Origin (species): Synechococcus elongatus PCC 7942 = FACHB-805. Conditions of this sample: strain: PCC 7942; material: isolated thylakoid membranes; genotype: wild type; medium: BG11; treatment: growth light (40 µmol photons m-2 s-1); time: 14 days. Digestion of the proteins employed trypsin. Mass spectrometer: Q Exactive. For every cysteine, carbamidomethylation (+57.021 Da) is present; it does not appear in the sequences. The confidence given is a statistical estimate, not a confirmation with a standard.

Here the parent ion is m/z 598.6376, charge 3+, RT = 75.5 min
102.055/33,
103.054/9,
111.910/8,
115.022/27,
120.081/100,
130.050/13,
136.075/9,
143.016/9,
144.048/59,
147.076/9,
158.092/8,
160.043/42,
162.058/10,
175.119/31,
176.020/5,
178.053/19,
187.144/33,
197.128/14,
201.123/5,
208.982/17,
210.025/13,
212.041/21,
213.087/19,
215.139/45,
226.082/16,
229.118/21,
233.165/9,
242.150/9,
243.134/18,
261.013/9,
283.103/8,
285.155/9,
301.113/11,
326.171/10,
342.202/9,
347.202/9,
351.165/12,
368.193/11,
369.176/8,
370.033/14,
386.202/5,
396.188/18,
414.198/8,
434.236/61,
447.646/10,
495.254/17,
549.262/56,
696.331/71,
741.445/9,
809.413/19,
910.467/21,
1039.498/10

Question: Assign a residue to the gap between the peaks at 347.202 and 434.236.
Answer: The step is 87.034; serine (S) has residue mass 87.032 and matches it.

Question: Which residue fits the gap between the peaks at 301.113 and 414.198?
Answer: The residue matching the gap of 113.085 is leucine or isoleucine (L/I), residue mass 113.084.

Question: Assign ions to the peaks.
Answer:
* 175.12 = y1 +R
* 347.20 = y3 +TA
* 434.24 = y4 +S
* 549.26 = y5 +D
* 696.33 = y6 +F
* 809.41 = y7 +L
* 910.47 = y8 +T
* 1039.50 = y9 +E
* 301.11 = b3 +ENG
* 414.20 = b4 +L
* 158.09 = y1-NH3
* 226.08 = b2-H2O
* 283.10 = b3-H2O
* 396.19 = b4-H2O
* 495.25 = b5-H2O
* 102.06 = a1
* 386.20 = a4
* 187.14 = internal-TL-CO
* 197.13 = internal-TL-H2O
* 201.12 = internal-VE-CO
* 215.14 = internal-TL
* 229.12 = internal-VE
* 243.13 = internal-EI
* 285.16 = internal-NGL
* 342.20 = internal-LVE
* 120.08 = imm F

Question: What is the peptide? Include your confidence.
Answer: ENGLVEIETLFDSTAR (prob. 99%)

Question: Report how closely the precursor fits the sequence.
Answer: The m/z calculates to 598.6354, so the error is +3.7 ppm.

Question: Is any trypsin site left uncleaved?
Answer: No missed cleavages.